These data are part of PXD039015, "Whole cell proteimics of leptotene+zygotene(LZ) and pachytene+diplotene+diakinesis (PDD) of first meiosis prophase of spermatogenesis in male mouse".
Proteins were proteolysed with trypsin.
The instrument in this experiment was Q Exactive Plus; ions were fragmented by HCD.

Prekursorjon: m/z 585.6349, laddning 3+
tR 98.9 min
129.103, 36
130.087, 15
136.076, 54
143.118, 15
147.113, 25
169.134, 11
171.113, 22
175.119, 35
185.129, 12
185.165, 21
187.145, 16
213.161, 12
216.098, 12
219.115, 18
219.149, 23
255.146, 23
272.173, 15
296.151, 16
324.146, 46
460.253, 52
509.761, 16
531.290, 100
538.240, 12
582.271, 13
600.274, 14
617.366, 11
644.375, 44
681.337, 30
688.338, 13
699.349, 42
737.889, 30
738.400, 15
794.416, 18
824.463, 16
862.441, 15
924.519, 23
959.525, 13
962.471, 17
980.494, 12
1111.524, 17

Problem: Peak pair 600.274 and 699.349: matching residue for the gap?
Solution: The gap comes to 99.075. The residue that fits is valine (V), residue mass 99.068.

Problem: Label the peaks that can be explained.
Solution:
- 175.119: y1 +R
- 272.173: y2 +P
- 460.253: y4 +ST
- 531.290: y5 +A
- 644.375: y6 +L
- 862.441: y8 +SM
- 600.274: b5
- 699.349: b6 +V
- 980.494: b9 +PPS
- 1111.524: b10 +M
- 255.146: y2-NH3
- 582.271: b5-H2O
- 681.337: b6-H2O
- 962.471: b9-H2O
- 185.129: int LA

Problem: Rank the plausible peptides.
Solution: ESFVHVPPSMLASTPR - high

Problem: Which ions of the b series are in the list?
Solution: b5, b6, b9 and b10.

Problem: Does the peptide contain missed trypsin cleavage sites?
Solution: None.